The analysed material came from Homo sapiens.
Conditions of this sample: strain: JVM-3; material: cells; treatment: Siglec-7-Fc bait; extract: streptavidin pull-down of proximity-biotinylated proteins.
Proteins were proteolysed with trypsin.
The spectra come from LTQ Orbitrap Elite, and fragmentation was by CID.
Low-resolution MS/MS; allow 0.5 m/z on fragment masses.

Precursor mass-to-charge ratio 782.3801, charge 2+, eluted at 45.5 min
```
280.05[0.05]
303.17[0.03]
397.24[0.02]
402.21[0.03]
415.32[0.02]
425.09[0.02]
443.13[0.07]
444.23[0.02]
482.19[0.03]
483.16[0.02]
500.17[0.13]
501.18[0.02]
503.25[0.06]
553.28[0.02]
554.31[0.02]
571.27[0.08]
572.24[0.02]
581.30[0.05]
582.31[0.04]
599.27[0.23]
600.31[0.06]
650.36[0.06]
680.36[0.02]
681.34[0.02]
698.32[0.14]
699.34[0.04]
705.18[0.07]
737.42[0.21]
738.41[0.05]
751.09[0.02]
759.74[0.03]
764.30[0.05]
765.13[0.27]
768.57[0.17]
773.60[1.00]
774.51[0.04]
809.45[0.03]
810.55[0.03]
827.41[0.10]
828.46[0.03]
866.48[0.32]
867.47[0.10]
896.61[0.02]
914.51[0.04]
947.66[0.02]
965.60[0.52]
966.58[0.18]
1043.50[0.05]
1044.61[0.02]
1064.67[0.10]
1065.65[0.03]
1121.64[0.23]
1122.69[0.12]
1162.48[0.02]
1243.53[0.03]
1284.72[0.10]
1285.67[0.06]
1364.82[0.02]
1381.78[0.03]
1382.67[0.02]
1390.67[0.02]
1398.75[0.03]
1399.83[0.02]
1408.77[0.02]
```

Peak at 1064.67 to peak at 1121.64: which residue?
Observed difference: 56.97. Matching residue: glycine (G). Residue mass: 57.02.

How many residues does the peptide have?
Length: 13 residues.

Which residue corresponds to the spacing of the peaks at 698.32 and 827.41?
The gap amounts to 129.09; the matching residue is glutamate (E) at residue mass 129.04.

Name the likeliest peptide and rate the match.
(fo)-HNYGVVESFTVQR
Confidence in the match: 85%

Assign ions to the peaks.
prec-H2O++ at 773.60, y8 at 965.60, y7 at 866.48, b5 at 599.27, y10 at 1121.64, y6 at 737.42, y8 13C at 966.58, b6 at 698.32, b4 at 500.17, y10 13C at 1122.69, y11 at 1284.72, b7 at 827.41, y9 at 1064.67, y7 13C at 867.47, a5 at 571.27, b3 at 443.13, b5 13C at 600.31, y4 at 503.25, y5 at 650.36, y11 13C at 1285.67, b2 at 280.05, b5-H2O at 581.30, b9-H2O at 1043.50, y6 13C at 738.41, b6 13C at 699.34, b8 at 914.51, y9 13C at 1065.65, y2 at 303.17, b7 13C at 828.46, b4-H2O at 482.19, b11-H2O at 1243.53, y12-NH3 at 1381.78, b7-H2O at 809.45, y3 at 402.21, y12 at 1398.75, b4 13C at 501.18, b6-H2O at 680.36, y12-NH3 13C at 1382.67, y12 13C at 1399.83, b10 at 1162.48, a3 at 415.32, b3 13C at 444.23, b9-H2O 13C at 1044.61

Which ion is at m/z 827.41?
m/z 827.41 is identified as b7, representing the first 7 residues (HNYGVVE), charge 1+.